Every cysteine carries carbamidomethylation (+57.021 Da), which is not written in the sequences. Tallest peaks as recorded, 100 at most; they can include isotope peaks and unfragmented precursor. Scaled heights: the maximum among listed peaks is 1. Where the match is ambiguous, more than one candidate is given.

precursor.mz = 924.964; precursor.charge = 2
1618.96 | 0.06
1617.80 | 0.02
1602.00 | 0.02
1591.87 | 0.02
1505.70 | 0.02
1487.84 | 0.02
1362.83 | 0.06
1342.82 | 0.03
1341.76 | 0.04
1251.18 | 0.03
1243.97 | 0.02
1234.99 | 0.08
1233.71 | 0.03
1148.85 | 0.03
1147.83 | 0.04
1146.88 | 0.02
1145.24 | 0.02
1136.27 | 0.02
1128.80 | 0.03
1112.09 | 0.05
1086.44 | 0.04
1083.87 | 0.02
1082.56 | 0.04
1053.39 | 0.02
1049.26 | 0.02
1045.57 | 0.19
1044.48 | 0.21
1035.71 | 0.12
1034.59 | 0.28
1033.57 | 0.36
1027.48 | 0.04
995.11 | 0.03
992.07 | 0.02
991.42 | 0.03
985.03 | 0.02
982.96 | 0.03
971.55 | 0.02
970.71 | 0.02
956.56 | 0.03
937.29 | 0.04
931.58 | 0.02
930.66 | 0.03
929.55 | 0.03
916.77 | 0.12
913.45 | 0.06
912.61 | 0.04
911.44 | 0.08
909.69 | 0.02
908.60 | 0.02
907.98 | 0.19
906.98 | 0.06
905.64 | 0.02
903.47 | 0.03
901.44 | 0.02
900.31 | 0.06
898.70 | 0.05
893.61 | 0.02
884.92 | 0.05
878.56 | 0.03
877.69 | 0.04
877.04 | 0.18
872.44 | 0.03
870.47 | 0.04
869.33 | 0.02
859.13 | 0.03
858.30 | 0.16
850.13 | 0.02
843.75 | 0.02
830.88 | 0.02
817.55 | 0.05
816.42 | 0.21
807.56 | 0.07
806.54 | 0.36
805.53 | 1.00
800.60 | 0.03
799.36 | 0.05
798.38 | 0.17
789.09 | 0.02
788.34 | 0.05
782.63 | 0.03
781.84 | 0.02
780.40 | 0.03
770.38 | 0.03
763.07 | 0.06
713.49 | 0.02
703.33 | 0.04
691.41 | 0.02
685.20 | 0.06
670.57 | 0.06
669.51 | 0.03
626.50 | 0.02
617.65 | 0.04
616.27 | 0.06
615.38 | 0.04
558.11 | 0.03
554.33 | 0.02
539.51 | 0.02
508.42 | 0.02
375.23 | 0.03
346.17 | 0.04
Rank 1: EEDIESILDPSLYIGR (prob. 99%)
Mods: none
Formula: C81H129N19O30
Calculated mass: 1847.9153 Da
Bonds covered: 8 of 15
Source protein: Adenylosuccinate lyase (purB, A0AAC9QVI5)
Taxon: Eubacterium limosum
Neutral mass: 1847.913 Da
Order not shown by the fragments: E1-I4, P10-L12, Y13-I14, G15-R16
What each peak is: 346.17 = a3, 508.42 = y4, 616.27 = b5, 703.33 = b6, 798.38 = b7-H2O, 799.36 = b7-H2O isotope, 805.53 = y7, 806.54 = y7 isotope, 816.42 = b7, 817.55 = b7 isotope, 903.47 = y8-NH3, 911.44 = b8-H2O, 912.61 = b8-H2O isotope, 916.77 = p-NH3++, 929.55 = b8, 1033.57 = y9, 1034.59 = y9 isotope, 1044.48 = b9, 1233.71 = y11, 1341.76 = b12, 1342.82 = b12 isotope, 1362.83 = y12, 1617.80 = b14

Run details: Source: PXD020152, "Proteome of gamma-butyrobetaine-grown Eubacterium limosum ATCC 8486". Derived from Eubacterium limosum. Sample conditions: strain: ATCC 8486; genome: CP019962.1; material: cells; treatment: gamma-butyrobetaine as growth substrate; dose: 50 mM; medium: defined anaerobic low salt medium. The protease used was trypsin. MS/MS acquired on Orbitrap Fusion. Fragment masses are of low resolution, good to about 0.5 m/z.